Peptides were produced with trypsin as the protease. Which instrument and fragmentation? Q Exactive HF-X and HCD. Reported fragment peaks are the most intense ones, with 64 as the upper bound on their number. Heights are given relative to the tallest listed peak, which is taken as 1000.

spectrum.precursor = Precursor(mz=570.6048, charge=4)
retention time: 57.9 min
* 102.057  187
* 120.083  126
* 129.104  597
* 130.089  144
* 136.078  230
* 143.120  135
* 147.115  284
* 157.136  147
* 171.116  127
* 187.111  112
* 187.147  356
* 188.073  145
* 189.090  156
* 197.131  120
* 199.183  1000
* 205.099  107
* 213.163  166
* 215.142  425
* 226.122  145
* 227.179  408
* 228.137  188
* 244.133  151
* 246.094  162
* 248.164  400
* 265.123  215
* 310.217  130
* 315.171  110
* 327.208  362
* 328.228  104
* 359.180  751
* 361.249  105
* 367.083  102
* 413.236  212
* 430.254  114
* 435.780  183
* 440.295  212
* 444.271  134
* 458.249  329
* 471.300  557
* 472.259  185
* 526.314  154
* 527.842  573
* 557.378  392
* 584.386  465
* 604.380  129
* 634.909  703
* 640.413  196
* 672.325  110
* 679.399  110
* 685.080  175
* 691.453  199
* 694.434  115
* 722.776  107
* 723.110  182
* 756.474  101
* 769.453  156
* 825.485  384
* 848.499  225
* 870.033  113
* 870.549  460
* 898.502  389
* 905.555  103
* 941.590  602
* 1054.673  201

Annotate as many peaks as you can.
147.12 -> y1 +K; 248.16 -> y2 +T; 361.25 -> y3 +I; 557.38 -> y5 +PV; 870.55 -> y8 +GQK; 435.78 -> y8(2+); 941.59 -> y9 +A; 471.30 -> y9(2+); 1054.67 -> y10 +I; 527.84 -> y10(2+); 584.39 -> y11(2+) +L; 634.91 -> y12(2+) +T; 691.45 -> y13(2+) +L; 870.03 -> y16(2+) +VEE; 905.56 -> y17(2+) +A; 685.08 -> y19(3+) +DK; 722.78 -> y20(3+) +L; 227.18 -> b2 +LL; 640.41 -> b6; 769.45 -> b7 +E; 898.50 -> b8 +E; 129.10 -> y1-H2O; 130.09 -> y1-NH3; 199.18 -> a2; 143.12 -> internal AV-CO; 171.12 -> internal AV; 187.15 -> internal LT-CO; 197.13 -> internal PV; 213.16 -> internal VI; 215.14 -> internal LT; 244.13 -> internal DK; 310.22 -> internal PVI; 315.17 -> internal DKA; 328.23 -> internal LTL; 102.06 -> Imm-E; 723.11 -> y20(3+) isotope

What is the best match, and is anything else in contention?
  LLDKAVEELTLIAGQKPVITK, 0.99

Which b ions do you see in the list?
b2, b6, b7 and b8.

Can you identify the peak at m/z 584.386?
The peak at m/z 584.386 is y11(2+): the last 11 residues (LIAGQKPVITK), charge 2+.